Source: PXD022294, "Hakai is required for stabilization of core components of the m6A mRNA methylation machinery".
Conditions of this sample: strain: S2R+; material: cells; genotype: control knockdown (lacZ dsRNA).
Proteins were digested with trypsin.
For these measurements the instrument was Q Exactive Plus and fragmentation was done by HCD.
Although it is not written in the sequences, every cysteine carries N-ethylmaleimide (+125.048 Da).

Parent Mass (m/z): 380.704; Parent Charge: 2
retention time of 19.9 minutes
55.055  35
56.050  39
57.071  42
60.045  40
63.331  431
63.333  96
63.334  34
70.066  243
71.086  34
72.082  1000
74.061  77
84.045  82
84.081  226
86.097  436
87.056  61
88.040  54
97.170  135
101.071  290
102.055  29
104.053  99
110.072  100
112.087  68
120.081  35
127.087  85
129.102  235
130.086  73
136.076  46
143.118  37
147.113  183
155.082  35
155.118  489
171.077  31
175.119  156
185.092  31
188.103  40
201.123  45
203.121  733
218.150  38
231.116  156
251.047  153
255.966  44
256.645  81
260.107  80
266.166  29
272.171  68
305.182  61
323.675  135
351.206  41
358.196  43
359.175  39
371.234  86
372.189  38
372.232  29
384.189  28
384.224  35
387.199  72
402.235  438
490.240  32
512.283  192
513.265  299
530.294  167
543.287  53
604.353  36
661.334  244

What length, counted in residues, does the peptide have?
Residue count: 7.

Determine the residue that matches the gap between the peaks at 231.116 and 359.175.
The residue mass of glutamine (Q) is 128.059, which matches the gap of 128.059.

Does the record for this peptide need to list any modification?
No, there is none to report.

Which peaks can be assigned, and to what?
immonium V at 72.082, a2 at 203.121, y4 at 402.235, y5-NH3 at 513.265, immonium Q at 101.071, y6 at 661.334, immonium P at 70.066, y1-H2O at 129.102, immonium K-NH3 at 84.081, y5-H2O at 512.283, y1 at 147.113, y5 at 530.294, b2 at 231.116, immonium M at 104.053, immonium Q-NH3 at 84.045, y5-H2O++ at 256.645, internal MQ at 260.107, y1-NH3 at 130.086, y3 at 305.182, y2-NH3 at 201.123, immonium S at 60.045, b3 at 359.175, y2 at 218.150, precursor-NH3++ at 372.189, y4-H2O at 384.224, internal PS at 185.092, internal QPSA at 384.189

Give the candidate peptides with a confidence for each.
VMQPSAK (confidence 0.99)

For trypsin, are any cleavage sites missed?
Zero missed sites.

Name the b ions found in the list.
b2 and b3.

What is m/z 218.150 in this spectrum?
The peak at m/z 218.150 belongs to y2, i.e. the last 2 residues (AK), charge 1+.